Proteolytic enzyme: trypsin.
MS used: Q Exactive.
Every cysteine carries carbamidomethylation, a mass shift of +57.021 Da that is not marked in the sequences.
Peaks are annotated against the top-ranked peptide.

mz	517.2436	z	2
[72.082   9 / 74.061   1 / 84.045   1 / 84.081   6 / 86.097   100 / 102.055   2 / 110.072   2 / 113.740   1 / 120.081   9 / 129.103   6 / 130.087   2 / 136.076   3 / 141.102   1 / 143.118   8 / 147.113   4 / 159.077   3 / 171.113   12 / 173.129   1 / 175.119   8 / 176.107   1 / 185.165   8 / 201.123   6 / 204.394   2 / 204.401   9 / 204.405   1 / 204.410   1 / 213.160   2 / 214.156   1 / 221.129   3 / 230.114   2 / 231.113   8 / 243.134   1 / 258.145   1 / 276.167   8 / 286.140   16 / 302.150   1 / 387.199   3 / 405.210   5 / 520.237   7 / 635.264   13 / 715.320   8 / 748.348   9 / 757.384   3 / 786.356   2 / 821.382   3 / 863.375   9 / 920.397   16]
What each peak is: 175.119 -> y1; 276.167 -> y2; 405.210 -> y3; 520.237 -> y4; 635.264 -> y5; 748.348 -> y6; 863.375 -> y7; 920.397 -> y8; 171.113 -> b2; 286.140 -> b3; 387.199 -> y3-H2O; 143.118 -> a2; 258.145 -> a3; 74.061 -> immonium T; 84.045 -> immonium E-H2O; 86.097 -> immonium L/I; 102.055 -> immonium E
Top hit: LGDLDDETR
Confidence: secure, 99%
Modified residues: none; Molecular formula: C41H68N12O19; Theoretical neutral mass: 1032.4724 Da; Explained intensity: 67%; Precursor neutral mass: 1032.473 Da